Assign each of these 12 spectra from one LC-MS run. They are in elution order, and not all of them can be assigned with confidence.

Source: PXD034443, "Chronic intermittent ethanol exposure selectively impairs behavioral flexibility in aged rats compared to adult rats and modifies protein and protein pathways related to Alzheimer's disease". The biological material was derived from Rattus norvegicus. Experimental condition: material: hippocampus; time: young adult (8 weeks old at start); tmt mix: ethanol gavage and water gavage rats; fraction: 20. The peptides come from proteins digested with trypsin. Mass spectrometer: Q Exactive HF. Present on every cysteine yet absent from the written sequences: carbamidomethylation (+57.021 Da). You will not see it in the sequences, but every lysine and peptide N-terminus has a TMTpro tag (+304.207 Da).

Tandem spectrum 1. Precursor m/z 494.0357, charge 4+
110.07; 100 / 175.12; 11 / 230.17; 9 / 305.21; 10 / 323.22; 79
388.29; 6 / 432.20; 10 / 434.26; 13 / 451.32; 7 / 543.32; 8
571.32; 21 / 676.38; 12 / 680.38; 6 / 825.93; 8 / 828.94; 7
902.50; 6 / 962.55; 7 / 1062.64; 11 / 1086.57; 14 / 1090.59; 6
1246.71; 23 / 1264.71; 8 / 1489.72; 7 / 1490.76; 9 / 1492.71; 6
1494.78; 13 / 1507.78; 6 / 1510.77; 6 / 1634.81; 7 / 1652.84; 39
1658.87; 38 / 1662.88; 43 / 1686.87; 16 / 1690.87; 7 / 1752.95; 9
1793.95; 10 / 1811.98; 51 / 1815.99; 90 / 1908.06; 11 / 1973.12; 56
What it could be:
1. ELERYRHFSK, 0.60
Explained peaks: 110.07 immonium H, 305.21 cleaved tag, 434.26 b1, 451.32 y1, 571.32 y6 2+, 676.38 b3, 1973.12 parent

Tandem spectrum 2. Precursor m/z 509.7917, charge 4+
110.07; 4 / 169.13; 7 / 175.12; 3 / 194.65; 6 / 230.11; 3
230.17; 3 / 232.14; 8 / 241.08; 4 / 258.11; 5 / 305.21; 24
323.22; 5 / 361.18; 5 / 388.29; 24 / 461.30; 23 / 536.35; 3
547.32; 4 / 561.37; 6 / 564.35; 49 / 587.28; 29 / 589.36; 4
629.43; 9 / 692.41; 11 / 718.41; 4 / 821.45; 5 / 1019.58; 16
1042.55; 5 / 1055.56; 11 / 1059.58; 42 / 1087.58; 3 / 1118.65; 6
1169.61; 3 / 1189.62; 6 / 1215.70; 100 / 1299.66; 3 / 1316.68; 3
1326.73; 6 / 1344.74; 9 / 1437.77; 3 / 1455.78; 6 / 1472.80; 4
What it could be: unknown

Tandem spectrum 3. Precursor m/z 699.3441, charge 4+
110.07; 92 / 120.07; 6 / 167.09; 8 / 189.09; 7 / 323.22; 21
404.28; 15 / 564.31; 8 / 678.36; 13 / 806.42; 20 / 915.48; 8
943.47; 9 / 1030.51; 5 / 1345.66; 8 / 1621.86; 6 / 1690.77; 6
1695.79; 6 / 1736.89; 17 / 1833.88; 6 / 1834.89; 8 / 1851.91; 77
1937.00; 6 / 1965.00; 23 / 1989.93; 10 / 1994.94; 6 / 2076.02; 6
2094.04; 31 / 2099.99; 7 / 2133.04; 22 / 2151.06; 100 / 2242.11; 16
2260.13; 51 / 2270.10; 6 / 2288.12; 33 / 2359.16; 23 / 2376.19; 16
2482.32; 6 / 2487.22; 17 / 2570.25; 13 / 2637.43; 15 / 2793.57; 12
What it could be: unidentified

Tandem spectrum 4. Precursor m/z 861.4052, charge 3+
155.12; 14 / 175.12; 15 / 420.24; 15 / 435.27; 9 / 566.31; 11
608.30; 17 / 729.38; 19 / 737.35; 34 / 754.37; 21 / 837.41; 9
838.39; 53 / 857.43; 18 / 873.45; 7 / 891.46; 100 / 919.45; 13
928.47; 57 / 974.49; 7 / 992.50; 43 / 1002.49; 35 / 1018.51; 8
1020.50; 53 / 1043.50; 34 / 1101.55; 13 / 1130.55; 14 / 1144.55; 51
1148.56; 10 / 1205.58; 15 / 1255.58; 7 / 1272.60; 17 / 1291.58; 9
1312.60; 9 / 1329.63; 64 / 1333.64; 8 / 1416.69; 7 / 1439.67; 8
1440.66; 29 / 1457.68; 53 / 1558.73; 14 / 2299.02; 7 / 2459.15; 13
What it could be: not identified

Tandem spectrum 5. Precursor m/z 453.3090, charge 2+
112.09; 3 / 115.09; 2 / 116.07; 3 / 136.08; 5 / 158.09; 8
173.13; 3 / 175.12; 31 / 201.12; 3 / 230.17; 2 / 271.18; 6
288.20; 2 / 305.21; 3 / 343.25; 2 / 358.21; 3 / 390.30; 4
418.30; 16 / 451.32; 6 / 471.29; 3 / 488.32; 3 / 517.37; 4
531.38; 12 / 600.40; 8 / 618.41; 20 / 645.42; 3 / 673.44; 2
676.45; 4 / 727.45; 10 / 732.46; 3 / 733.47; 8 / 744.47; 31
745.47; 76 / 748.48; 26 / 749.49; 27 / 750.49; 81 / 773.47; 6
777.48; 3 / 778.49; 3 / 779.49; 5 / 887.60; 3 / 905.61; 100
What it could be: no reliable match

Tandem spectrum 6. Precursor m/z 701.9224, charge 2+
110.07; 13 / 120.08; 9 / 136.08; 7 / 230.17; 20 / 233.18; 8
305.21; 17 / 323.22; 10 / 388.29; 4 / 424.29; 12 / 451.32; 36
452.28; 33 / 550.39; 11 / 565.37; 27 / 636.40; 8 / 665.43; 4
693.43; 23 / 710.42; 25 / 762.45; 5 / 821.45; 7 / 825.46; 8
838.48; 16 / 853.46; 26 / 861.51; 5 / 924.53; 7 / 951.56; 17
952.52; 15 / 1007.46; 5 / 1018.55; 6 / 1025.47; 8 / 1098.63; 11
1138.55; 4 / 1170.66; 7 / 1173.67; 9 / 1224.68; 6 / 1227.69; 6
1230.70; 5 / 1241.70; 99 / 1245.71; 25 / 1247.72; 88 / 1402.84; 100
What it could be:
1. FLAMNAK, 0.25
Explained peaks: 120.08 immonium F, 305.21 cleaved tag, 424.29 a1, 451.32 y1, 452.28 b1, 565.37 b2, 636.40 b3, 821.45 y5-NH3, 838.48 y5, 924.53 a6, 951.56 y6, 952.52 b6, 1402.84 parent

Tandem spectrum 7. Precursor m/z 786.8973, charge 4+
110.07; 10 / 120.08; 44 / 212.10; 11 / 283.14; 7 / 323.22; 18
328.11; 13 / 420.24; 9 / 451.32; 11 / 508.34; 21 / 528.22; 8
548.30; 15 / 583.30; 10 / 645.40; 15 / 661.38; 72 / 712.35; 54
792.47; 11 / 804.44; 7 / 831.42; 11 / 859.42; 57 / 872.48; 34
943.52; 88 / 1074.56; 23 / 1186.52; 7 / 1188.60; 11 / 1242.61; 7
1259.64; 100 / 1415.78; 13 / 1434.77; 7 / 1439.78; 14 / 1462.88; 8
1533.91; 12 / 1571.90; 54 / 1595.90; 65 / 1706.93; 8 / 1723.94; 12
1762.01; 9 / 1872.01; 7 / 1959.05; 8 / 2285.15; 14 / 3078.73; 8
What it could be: unidentified

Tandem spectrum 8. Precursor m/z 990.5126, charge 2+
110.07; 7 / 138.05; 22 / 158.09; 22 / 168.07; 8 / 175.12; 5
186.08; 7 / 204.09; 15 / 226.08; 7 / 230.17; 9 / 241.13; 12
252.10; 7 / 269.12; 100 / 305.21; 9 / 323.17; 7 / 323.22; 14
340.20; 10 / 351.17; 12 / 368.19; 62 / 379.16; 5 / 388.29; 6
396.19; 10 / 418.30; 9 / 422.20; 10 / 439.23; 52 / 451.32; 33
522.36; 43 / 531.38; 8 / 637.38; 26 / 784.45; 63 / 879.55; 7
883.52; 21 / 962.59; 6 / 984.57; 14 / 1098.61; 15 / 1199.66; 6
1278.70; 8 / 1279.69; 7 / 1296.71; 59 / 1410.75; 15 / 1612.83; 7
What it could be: unidentified

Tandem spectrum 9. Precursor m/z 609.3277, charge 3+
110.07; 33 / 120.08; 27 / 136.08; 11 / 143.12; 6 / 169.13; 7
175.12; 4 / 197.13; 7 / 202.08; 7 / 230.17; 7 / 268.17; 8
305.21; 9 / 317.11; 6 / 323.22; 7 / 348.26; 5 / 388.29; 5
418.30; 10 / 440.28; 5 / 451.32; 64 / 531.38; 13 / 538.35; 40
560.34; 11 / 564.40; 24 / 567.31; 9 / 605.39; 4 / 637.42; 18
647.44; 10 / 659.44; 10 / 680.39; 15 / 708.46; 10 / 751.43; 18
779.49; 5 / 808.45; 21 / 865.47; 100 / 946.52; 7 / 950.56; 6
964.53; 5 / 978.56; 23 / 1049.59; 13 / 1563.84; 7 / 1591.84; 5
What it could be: unidentified
Part of the spectrum fits: DFLAGGIAAAVSK (3+, m/z 610.03): 451.32 y1, 538.35 y2, 567.31 b2, 637.42 y3, 680.39 b3, 708.46 y4, 751.43 b4, 779.49 y5, 808.45 b5, 865.47 b6, 978.56 b7, 1049.59 b8

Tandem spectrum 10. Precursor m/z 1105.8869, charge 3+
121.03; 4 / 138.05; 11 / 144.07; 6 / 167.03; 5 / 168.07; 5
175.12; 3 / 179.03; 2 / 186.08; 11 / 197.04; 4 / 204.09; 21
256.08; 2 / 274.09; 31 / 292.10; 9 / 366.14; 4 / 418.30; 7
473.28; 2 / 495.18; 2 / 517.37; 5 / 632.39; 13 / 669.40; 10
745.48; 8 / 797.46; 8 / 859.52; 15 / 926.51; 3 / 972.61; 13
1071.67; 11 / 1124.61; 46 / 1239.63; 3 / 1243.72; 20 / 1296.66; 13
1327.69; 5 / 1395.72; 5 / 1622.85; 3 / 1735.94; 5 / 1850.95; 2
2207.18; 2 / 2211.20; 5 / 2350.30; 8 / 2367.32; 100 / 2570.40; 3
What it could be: no reliable match

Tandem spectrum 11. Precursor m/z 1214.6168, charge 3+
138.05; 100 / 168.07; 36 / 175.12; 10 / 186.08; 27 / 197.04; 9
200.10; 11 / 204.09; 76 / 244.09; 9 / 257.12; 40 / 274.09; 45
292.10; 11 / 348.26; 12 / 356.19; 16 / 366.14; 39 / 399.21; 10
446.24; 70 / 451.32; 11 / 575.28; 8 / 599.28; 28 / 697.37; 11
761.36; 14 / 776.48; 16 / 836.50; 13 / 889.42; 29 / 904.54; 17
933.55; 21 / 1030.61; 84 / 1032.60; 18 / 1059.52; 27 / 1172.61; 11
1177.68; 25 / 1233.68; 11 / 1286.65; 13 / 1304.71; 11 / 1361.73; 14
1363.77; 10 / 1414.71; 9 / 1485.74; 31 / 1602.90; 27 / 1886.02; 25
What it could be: unknown

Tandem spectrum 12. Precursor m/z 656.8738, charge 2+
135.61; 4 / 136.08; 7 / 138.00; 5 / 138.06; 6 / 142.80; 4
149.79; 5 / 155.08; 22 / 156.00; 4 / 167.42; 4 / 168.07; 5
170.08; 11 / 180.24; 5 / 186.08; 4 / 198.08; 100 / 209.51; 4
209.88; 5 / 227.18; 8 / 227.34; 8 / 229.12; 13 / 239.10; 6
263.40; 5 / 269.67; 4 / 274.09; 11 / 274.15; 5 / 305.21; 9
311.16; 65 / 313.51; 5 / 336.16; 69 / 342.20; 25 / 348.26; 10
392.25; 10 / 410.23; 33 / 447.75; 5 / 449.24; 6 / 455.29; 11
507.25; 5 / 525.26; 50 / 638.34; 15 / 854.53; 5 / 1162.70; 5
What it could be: no reliable match